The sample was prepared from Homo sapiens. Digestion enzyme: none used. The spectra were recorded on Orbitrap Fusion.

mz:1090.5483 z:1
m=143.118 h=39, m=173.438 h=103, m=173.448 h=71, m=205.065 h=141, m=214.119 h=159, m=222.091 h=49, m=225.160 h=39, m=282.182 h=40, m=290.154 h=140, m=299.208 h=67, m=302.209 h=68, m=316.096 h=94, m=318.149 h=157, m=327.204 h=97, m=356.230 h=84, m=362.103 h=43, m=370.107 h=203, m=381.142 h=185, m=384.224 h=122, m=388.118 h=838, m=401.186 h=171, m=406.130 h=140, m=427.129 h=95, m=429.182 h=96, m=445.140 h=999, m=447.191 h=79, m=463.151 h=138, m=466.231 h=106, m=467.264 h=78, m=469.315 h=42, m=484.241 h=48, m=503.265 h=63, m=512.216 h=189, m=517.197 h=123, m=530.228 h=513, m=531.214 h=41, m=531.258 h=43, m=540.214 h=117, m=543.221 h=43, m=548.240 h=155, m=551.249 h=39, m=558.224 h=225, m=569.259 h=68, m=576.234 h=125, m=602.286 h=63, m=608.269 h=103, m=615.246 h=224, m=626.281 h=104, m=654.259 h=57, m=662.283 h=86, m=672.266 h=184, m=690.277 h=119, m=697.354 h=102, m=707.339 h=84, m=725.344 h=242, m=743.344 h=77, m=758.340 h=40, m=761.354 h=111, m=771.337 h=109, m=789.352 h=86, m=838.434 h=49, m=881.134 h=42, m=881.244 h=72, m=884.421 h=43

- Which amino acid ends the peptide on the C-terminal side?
  Leucine or isoleucine, symbol L/I.

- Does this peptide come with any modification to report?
  Affirmative: oxidation on M3.

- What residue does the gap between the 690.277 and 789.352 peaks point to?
  The spacing comes out at 99.075. That corresponds to valine (V), residue mass 99.068.

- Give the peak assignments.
  302.209 (y(3)); 406.130 (b(3)); 463.151 (b(4)); 548.240 (a(5)); 558.224 (b(5)-H2O); 569.259 (b(6)-CH4SO); 576.234 (b(5)); 615.246 (b(6)-H2O); 626.281 (b(7)-CH4SO); 662.283 (a(7)); 672.266 (b(7)-H2O); 690.277 (b(7)); 725.344 (b(8)-CH4SO); 761.354 (a(8)); 771.337 (b(8)-H2O); 789.352 (b(8)); 838.434 (b(9)-CH4SO); 884.421 (b(9)-H2O)

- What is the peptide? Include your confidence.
  EEM(ox)GIGGVLGL (confident)

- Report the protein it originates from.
  ATP-citrate synthase (ACLY, P53396), residues 865 to 875.